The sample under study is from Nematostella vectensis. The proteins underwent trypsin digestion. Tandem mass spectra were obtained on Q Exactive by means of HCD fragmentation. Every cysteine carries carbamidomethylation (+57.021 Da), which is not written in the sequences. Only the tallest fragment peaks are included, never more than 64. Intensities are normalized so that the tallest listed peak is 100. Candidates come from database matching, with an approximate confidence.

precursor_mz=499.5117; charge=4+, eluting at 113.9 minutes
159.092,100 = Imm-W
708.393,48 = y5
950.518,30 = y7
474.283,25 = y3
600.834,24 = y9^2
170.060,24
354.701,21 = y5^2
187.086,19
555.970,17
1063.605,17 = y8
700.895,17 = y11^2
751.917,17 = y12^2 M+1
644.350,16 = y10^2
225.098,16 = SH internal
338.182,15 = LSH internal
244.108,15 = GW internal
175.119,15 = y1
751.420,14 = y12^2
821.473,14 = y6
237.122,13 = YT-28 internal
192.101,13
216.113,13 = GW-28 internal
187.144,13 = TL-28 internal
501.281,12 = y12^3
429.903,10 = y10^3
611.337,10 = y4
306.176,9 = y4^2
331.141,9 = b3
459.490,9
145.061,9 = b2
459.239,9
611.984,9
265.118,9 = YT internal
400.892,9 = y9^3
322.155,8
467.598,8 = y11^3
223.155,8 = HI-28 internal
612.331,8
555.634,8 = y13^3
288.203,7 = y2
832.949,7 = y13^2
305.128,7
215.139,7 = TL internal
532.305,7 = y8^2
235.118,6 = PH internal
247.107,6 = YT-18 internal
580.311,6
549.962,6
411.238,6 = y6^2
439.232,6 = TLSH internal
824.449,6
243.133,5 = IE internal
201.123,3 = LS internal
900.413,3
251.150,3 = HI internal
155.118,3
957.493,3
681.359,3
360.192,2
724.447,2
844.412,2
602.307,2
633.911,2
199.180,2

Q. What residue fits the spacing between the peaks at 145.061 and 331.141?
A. The gap amounts to 186.080; the matching residue is tryptophan (W) at residue mass 186.079.

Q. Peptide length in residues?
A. 16 residues.

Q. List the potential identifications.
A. SGWYTLSHIELPHWLR (confident)

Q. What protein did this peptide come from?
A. Adiponectin receptor (NEMVEDRAFT_v1g171367, A7SJS3), residues 21 to 36.

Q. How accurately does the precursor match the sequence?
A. Computed m/z 499.5113, giving +0.7 ppm error.

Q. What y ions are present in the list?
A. y1, y2, y3, y4, y5, y6, y7, y8, y9, y10, y11, y12 and y13.

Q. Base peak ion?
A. The ion Imm-W gives the peak at m/z 159.092; it corresponds to the immonium ion of tryptophan.